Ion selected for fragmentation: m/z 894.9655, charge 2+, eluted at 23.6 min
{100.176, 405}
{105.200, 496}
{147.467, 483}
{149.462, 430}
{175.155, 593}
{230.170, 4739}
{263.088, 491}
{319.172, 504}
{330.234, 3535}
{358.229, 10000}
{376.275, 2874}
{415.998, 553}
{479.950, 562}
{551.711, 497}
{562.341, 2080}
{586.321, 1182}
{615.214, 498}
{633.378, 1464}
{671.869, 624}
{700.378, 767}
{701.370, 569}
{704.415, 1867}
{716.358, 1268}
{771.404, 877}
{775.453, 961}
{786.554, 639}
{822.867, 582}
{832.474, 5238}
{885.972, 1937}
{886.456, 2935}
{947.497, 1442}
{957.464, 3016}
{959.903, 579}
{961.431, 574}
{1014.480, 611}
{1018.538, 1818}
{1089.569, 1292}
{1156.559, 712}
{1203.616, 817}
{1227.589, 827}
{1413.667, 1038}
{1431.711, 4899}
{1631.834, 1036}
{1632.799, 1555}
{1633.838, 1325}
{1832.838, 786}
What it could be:
#1 [TMT6plex]-QPMNAADGAAAGEK[TMT6plex]: high, 99%
Modifications: a TMT 6/10/11-plex tag on the N-terminus and a TMT 6/10/11-plex tag on K14
Elemental formula: C69[13C]8H127N19[15N]2O25S
Monoisotopic mass: 1787.9242 Da
Share of listed intensity explained: 80%
Bonds covered: 11 of 13
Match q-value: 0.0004
Source protein: Amino acid transporter heavy chain SLC3A2 (Slc3a2, P10852)
Location: 22-35
Species: Mus musculus
Measured neutral mass: 1787.916 Da
Residues whose order the peaks leave open: P2-M3, G12-E13
Peak annotations: intact tag (230.170), a(1) (330.234), b(1) (358.229), y(1) (376.275), y(3) (562.341), b(3) (586.321), y(4) (633.378), y(5) (704.415), y(13)²⁺ (716.358), b(5) (771.404), y(6) (775.453), y(7) (832.474), p-H2O²⁺ (885.972), p-NH3²⁺ (886.456), y(8) (947.497), b(7) (957.464), b(8) (1014.480), y(9) (1018.538), y(10) (1089.569), b(10) (1156.559), y(11) (1203.616), b(11) (1227.589), b(13) (1413.667), y(13) (1431.711)

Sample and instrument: In terms of species, the sample is from Mus musculus. The study compares brain proteomes of wobbler mice, a model of amyotrophic lateral sclerosis (ALS), with wild-type littermates. Samples were TMT-labelled, pooled and fractionated at high pH; each run is one fraction of the pooled mixture. Conditions of this sample: material: brain; tmt mix: wobbler and wild type; fraction: 5. Protein cleavage by trypsin. The data come from Q Exactive.